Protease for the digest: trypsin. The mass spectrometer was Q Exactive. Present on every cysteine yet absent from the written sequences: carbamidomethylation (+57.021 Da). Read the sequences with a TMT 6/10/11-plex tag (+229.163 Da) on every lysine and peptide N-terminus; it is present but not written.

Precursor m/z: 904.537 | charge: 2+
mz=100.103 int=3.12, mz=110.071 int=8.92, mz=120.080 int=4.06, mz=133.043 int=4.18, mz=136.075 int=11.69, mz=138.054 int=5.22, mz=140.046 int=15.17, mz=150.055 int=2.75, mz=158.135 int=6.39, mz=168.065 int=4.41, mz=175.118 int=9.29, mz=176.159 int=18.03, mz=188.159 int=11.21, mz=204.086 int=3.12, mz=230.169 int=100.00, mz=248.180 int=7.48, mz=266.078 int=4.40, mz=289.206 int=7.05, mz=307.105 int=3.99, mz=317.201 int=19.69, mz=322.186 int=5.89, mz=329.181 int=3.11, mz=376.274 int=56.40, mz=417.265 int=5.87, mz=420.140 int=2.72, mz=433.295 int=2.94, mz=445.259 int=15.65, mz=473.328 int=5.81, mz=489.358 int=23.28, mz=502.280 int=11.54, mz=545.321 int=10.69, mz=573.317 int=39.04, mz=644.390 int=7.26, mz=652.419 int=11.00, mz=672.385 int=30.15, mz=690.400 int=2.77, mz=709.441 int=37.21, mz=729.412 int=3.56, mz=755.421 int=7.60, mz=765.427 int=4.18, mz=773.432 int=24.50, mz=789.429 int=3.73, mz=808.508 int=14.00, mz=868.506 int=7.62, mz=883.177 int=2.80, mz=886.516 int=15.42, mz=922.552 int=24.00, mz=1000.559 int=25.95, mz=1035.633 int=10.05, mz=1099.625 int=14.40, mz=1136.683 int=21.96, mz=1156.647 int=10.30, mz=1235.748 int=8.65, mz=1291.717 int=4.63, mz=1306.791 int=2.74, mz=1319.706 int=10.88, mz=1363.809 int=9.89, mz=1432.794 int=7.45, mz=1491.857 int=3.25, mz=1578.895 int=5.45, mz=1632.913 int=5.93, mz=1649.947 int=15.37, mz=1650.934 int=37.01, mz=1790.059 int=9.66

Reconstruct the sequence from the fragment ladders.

The 2+ precursor ion, m/z 904.537, has neutral mass 1807.059 Da.

y ladder (C-terminus first), start = water + proton (19.018):
y1 376.274: +357.256 = K(+229.16)
y2 489.358: +113.084 = L/I
y3 652.419: +163.061 = Y
y4 709.441: +57.022 = G
y5 808.508: +99.067 = V
y6 922.552: +114.044 = N
y7 1035.633: +113.081 = L/I
y8 1136.683: +101.050 = T
y9 1235.748: +99.065 = V
y10 1306.791: +71.043 = A
y11 1363.809: +57.018 = G
y12 1491.857: +128.048 = Q
Step from the last y ion to MH+: 316.21 = S with the terminal +229.16

b series | from N-terminus | start H+ (1.007):
b1 317.201: +316.194 = S with the terminal +229.16
b2 445.259: +128.058 = Q
b3 502.280: +57.021 = G
b4 573.317: +71.037 = A
b5 672.385: +99.068 = V
b6 773.432: +101.047 = T
b7 886.516: +113.084 = L/I
b8 1000.559: +114.043 = N
b9 1099.625: +99.066 = V
b10 1156.647: +57.022 = G
b11 1319.706: +163.059 = Y
b12 1432.794: +113.088 = L/I
Last b ion to whole peptide (MH+, less water): 357.26 = K(+229.16)

Calculated mass 1807.061 Da; matched peptide SQGAVTINVGYLK. The masses do not tell L from I, so that choice is not read from the ladders.

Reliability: confident, 99%
What each peak is: 136.075 immonium Y, 230.169 tag ion, 289.206 a1, 317.201 b1, 329.181 TIN internal, 376.274 y1, 417.265 a2, 445.259 b2, 489.358 y2, 502.280 b3, 545.321 a4, 573.317 b4, 644.390 a5, 652.419 y3, 672.385 b5, 709.441 y4, 755.421 b6-H2O, 773.432 b6, 808.508 y5, 868.506 b7-H2O, 886.516 b7, 922.552 y6, 1000.559 b8, 1035.633 y7, 1099.625 b9, 1136.683 y8, 1156.647 b10, 1235.748 y9, 1291.717 a11, 1306.791 y10, 1319.706 b11, 1363.809 y11, 1432.794 b12, 1491.857 y12